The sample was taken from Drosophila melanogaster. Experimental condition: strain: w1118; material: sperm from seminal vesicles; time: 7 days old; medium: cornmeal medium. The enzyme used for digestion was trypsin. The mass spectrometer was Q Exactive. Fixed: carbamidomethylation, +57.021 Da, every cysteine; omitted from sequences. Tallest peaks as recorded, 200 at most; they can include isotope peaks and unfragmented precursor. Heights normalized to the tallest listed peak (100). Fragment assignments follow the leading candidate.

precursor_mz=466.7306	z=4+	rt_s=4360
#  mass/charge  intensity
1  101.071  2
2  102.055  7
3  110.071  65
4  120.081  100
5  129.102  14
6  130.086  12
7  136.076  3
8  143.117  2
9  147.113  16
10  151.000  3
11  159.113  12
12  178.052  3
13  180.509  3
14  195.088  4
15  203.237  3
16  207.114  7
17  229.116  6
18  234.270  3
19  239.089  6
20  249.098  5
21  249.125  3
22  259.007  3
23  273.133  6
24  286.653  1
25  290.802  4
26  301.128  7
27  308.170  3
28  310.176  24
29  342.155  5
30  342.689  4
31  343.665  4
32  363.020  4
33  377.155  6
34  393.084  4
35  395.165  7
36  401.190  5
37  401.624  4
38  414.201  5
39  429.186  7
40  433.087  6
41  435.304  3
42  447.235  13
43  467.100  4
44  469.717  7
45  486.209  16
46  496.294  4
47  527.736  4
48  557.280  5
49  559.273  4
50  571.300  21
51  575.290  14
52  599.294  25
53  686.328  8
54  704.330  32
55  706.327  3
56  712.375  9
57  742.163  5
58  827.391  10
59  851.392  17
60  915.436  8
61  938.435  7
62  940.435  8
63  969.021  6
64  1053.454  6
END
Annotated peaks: y(1)+ +K 147.11, y(2)+ +Y 310.18, y(3)+ +H 447.24, y(4)+ +Q 575.29, y(5)+ +E 704.33, y(6)+ +F 851.39, y(7)+ +S 938.44, y(7)++ 469.72, y(8)+ +D 1053.45, y(1)-H2O+ 129.10, y(1)-NH3+ 130.09, y(4)-H2O+ 557.28, y(5)-H2O+ 686.33, y(5)-H2O++ 343.67, a(2)+ 159.11, int HG 195.09, int ID 229.12, int HY-CO 273.13, int HY 301.13, int HGI 308.17, int GFH 342.16, int EQH-H2O 377.16, int EQH 395.17, int QHY 429.19, immonium Q 101.07, immonium E 102.06, immonium H 110.07, immonium F 120.08, immonium Y 136.08
Leading candidate: VSGFHGIIDSFEQHYK, 99%
Chemical formula: C86H122N22O25
Cleavages seen: 8 of 15
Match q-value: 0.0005
Precursor neutral mass: 1862.893 Da
Residues the ladder does not order: V1-I8